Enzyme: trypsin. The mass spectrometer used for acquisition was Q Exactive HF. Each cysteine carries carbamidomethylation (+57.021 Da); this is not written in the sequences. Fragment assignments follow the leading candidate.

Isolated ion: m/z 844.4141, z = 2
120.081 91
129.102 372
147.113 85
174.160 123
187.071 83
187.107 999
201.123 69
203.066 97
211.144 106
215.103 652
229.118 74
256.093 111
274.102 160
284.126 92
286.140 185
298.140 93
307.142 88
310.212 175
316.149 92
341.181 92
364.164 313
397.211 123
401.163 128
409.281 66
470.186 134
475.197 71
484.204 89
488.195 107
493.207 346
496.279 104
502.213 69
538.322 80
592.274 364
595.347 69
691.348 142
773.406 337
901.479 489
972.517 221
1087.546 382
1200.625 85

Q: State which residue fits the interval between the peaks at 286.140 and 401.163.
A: Gap of 115.023 observed, consistent with residue mass 115.027 for aspartate (D).

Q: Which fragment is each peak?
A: {"147.113": "y1", "307.142": "y2", "364.164": "y3", "493.207": "y4", "592.274": "y5", "691.348": "y6", "901.479": "y8", "972.517": "y9", "1087.546": "y10", "1200.625": "y11", "215.103": "b2", "286.140": "b3", "401.163": "b4", "488.195": "b5", "129.102": "y1-H2O", "475.197": "y4-H2O", "470.186": "b5-H2O", "187.107": "a2", "187.071": "internal AD", "201.123": "internal SI", "203.066": "internal DS", "211.144": "internal PL", "229.118": "internal ID", "256.093": "internal ADS-H2O", "274.102": "internal ADS", "284.126": "internal DAP", "298.140": "internal DSI-H2O", "310.212": "internal PLV", "316.149": "internal DSI", "397.211": "internal IDAP", "409.281": "internal PLVV", "538.322": "internal PLVVE", "595.347": "internal PLVVEG"}

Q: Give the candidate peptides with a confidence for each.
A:
1. DVADSIDAPLVVEGCK, probability 0.99

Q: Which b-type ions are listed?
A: b2, b3, b4 and b5.